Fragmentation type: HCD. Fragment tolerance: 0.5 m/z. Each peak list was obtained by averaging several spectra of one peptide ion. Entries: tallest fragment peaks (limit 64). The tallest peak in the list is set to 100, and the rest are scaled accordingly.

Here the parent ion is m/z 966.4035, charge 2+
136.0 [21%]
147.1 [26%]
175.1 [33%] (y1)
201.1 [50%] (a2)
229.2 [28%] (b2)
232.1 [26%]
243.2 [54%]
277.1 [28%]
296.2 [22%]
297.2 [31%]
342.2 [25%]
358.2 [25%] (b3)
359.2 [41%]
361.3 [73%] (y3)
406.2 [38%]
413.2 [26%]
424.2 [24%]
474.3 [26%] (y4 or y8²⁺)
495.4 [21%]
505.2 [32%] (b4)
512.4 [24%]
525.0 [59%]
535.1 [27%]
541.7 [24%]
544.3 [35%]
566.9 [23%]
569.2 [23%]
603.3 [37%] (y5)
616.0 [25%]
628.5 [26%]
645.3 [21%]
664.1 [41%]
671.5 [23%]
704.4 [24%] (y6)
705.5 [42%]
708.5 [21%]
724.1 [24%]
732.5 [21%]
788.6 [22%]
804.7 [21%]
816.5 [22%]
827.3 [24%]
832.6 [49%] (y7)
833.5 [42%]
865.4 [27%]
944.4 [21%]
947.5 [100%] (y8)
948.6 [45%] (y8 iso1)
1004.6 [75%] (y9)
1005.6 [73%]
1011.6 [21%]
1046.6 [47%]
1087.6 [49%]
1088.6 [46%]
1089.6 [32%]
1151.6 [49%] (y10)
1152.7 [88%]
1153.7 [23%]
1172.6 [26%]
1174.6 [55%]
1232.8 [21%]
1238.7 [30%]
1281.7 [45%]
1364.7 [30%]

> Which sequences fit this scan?
DLEM[+15.9949]M[+15.9949]EFGDQTEIGER
Chance of being right: 0.99